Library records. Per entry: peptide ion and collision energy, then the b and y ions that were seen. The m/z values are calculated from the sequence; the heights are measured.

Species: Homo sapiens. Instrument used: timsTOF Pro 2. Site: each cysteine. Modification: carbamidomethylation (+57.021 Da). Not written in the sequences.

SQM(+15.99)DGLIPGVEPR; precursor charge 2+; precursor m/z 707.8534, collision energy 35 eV
363.133	27 b3
401.214	71 y3
478.160	29 b4
535.182	32 b5
557.304	50 y5
648.266	41 b6
654.357	100 y6
761.350	23 b7
767.441	22 y7
880.525	32 y8
937.547	47 y9
1052.573	13 y10
1199.609	31 y11

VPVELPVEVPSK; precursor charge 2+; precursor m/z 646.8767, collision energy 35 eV
296.197	40 b3
331.198	38 y3
425.239	52 b4
430.266	18 y4
538.324	24 b5
658.377	17 y6
734.445	32 b7
755.430	100 y7
863.487	31 b8
868.514	29 y8
962.556	20 b9
997.556	8 y9
1096.625	29 y10
1193.678	27 y11

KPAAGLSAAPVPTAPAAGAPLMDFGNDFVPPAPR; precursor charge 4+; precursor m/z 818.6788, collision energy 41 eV
220.634	32 y4 2+
272.172	29 y2
297.192	27 b3
343.209	14 y3
348.706	35 b8 2+
432.751	24 b10 2+
440.262	36 y4
482.285	30 b11 2+
537.314	100 y5
538.335	27 b6
625.367	4 b7
636.383	6 y6
696.404	20 b8
736.417	17 b17 2+
764.928	10 b18 2+
767.441	40 b9
783.451	17 y7
836.911	3 y15 2+
848.973	26 b20 2+
864.494	15 b10
898.478	11 y8
963.562	44 b11
1012.521	25 y9
1020.504	14 y20 2+
1028.548	26 b23 2+
1069.542	31 y10
1161.663	14 b13
1216.611	20 y11
1232.700	24 b14
1599.885	12 b19
1672.815	24 y15

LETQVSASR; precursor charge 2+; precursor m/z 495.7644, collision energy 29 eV
243.134	63 b2
262.151	40 y2
344.182	91 b3
420.220	85 y4
519.289	100 y5
571.309	48 b5
647.347	52 y6
748.395	89 y7
877.437	83 y8

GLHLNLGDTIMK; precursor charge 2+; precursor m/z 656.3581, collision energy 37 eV
278.153	37 y2
308.172	100 b3
421.256	21 b4
492.285	19 y4
535.299	22 b5
607.312	21 y5
648.383	26 b6
664.333	53 y6
705.404	30 b7
777.417	40 y7
820.431	19 b8
891.460	27 y8
921.479	18 b9
1004.544	19 y9
1034.563	54 b10
1141.603	34 y10
1165.603	3 b11